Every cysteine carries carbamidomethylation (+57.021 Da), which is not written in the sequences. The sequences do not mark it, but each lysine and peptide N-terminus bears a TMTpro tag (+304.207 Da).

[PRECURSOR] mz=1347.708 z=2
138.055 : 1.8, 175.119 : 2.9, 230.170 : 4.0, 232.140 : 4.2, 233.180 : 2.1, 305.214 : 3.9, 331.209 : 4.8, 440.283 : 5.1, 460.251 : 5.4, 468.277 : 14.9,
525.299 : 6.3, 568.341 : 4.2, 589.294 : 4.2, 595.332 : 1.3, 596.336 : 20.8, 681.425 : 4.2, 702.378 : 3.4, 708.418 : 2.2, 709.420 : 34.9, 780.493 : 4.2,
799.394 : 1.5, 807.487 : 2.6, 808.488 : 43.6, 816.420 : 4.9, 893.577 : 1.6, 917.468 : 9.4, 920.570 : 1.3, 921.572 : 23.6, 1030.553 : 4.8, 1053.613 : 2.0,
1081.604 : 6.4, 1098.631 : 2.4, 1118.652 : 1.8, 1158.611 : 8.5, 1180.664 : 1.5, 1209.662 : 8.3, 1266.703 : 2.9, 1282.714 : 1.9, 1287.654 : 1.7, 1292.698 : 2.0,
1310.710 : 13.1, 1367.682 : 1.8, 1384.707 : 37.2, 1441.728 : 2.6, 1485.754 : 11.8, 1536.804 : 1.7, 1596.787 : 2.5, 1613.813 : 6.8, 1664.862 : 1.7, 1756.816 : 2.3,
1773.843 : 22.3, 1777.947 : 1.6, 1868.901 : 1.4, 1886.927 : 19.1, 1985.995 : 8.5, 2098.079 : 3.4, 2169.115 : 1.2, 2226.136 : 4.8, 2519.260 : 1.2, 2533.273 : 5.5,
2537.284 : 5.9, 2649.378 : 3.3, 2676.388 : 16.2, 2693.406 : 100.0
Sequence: YGALVICQTPEQITNLEEVGR (prob. 0.99)
Modified residues: only the fixed ones; Elemental formula: C111[13C]7H193N29[15N]2O38S; Calculated monoisotopic mass: 2693.4019 Da; Bonds covered: 20 of 20; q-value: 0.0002; Source protein: Elongation factor Ts, mitochondrial (Tsfm, Q9QYU2); Location: 233-253; Neutral mass: 2693.401 Da; Order not shown by the fragments: none
Fragment matches: 808.49 -> b5, 1384.71 -> y12, 709.42 -> b4, 921.57 -> b6, 1773.84 -> y15, 596.34 -> b3, 1886.93 -> y16, 468.28 -> b1, 1310.71 -> b9, 1485.75 -> y13, 917.47 -> y8, 1158.61 -> y10, 1986.00 -> y17, 1209.66 -> b8, 1613.81 -> y14, 1081.60 -> b7, 525.30 -> b2, 460.25 -> y4, 440.28 -> a1, 816.42 -> y7, 331.21 -> y3, 1030.55 -> y9, 589.29 -> y5, 568.34 -> a3, 780.49 -> a5, 232.14 -> y2, 681.43 -> a4, 305.21 -> intact tag, 702.38 -> y6, 175.12 -> y1, 1596.79 -> y14-NH3, 1756.82 -> y15-NH3, 1053.61 -> a7, 1292.70 -> b9-H2O, 1282.71 -> a9, 1367.68 -> y12-NH3, 1536.80 -> b11, 1287.65 -> y11, 1664.86 -> b12, 893.58 -> a6, 1777.95 -> b13, 799.39 -> y7-NH3, 1868.90 -> y16-H2O

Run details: The material is from Rattus norvegicus. The sample: material: hippocampus; time: young adult (8 weeks old at start); tmt mix: ethanol gavage and water gavage rats; fraction: 1. Digestion of the proteins employed trypsin. The instrument used was Q Exactive HF.